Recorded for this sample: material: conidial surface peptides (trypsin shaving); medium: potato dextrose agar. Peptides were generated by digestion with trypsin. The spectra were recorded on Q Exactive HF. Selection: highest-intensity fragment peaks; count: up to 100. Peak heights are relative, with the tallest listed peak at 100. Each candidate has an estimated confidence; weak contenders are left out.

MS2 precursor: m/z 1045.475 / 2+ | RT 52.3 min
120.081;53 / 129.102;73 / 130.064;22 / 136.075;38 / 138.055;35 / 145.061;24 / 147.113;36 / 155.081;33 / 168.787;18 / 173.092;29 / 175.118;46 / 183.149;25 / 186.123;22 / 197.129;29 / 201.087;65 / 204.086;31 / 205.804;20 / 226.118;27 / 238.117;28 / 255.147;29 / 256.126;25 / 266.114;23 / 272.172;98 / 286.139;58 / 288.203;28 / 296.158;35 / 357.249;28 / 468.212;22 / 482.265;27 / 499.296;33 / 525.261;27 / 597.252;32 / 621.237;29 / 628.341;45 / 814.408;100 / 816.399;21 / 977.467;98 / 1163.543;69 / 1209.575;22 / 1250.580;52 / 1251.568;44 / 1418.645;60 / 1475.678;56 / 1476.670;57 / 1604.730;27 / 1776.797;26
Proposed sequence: EALGDEGPASWYGEENLPR (prob. 0.99)
Intensity explained: 60%
Cleavages seen: 12 of 18
From protein: FAD-linked oxidoreductase fmqD (fmqD, Q4WLW6)
Location: 455-473
Order not fixed by the main ion series: E1-A2, G4-D5, G7-A9, G13-E14, N16-L17
Identified fragments:
* 136.075 = imm. Y
* 155.081 = int. GP
* 173.092 = a2
* 175.118 = y1
* 201.087 = b2
* 226.118 = int. GPA
* 255.147 = y2-NH3
* 272.172 = y2
* 286.139 = int. LGD
* 296.158 = b3-H2O
* 468.212 = b5-H2O
* 482.265 = y4-NH3
* 499.296 = y4
* 597.252 = b6-H2O
* 628.341 = y5
* 814.408 = y7
* 977.467 = y8
* 1163.543 = y9
* 1250.580 = y10
* 1475.678 = y13
* 1476.670 = y13 13C
* 1604.730 = y14
* 1776.797 = y16